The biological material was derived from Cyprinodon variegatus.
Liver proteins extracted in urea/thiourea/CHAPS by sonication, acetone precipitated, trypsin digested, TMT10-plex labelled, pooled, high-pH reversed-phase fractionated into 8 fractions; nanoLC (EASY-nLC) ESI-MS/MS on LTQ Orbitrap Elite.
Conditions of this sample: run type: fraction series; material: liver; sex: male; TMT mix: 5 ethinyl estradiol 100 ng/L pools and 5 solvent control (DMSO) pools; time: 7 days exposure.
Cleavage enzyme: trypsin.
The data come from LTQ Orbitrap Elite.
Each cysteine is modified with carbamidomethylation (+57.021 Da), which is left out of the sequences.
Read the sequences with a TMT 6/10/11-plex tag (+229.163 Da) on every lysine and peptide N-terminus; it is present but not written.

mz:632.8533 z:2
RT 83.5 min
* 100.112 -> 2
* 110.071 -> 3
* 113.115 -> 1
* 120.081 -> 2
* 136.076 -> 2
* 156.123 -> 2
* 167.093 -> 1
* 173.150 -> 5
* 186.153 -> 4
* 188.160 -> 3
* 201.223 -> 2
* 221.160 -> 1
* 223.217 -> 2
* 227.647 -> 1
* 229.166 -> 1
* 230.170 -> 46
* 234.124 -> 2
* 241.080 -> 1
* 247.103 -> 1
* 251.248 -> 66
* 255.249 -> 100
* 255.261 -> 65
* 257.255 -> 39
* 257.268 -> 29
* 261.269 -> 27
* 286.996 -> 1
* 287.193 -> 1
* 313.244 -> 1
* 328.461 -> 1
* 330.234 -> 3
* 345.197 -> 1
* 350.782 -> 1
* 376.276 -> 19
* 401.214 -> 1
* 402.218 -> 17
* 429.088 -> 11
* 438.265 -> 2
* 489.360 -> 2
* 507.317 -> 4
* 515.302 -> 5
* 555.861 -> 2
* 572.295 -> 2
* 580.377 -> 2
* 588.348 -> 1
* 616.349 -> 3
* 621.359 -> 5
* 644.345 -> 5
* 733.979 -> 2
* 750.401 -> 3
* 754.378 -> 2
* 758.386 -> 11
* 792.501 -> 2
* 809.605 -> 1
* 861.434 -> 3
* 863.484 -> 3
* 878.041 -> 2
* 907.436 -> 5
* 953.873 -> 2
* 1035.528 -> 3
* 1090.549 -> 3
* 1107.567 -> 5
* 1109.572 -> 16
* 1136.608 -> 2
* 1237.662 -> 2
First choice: GDLENMK
Confidence in the match: 0.90
Mods: only the fixed ones
Elemental formula: C48[13C]8H95N11[15N]2O17S
Theoretical neutral mass: 1263.6899 Da
Error: +1.7 ppm
Intensity explained: 21%
Bond coverage: 6 of 6
Source protein: PROP1-like PPR domain-containing protein (A0A3Q2E421)
Location: 293-299
Species: Cyprinodon variegatus
Measured neutral mass: 1263.692 Da
Stretches of unproven order: none
What each peak is: 230.170 -> intact tag, 287.193 -> b1, 376.276 -> y1, 402.218 -> b2, 507.317 -> y2, 515.302 -> b3, 616.349 -> a4, 621.359 -> y3, 644.345 -> b4, 750.401 -> y4, 758.386 -> b5, 863.484 -> y5